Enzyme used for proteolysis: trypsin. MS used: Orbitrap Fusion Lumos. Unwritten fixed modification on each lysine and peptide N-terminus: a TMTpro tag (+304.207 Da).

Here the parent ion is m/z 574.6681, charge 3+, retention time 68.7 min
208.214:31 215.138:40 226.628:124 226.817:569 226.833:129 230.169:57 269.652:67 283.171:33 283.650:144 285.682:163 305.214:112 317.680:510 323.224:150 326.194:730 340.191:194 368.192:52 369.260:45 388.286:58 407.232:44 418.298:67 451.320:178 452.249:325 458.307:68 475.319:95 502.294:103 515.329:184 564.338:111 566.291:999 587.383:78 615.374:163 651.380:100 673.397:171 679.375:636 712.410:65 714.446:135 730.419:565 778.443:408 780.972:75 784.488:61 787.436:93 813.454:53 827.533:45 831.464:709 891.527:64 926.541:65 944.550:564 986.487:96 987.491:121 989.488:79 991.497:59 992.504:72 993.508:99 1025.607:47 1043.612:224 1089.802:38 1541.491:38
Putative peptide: M[+15.9949]NIVITGGTGLIGR - very high
Modified residues: oxidation on M1; Chemical formula: C68[13C]7H133N19[15N]2O22S; Intensity explained: 57%; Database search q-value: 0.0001; Observed mass: 1720.982 Da
Annotated peaks:
566.291,b2
831.464,y9
679.375,b3
730.419,y8
944.550,y10
778.443,b4
452.249,b1
1043.612,y11
515.329,y5
673.397,y7
615.374,b3-64
714.446,b4-64
305.214,whole tag
502.294,b2-64
651.380,a3
458.307,y4
926.541,y10-18
712.410,y8-18
891.527,b5
813.454,y9-18
1025.607,y11-18
827.533,b5-64
407.232,y9-18^2+
215.138,int(IT)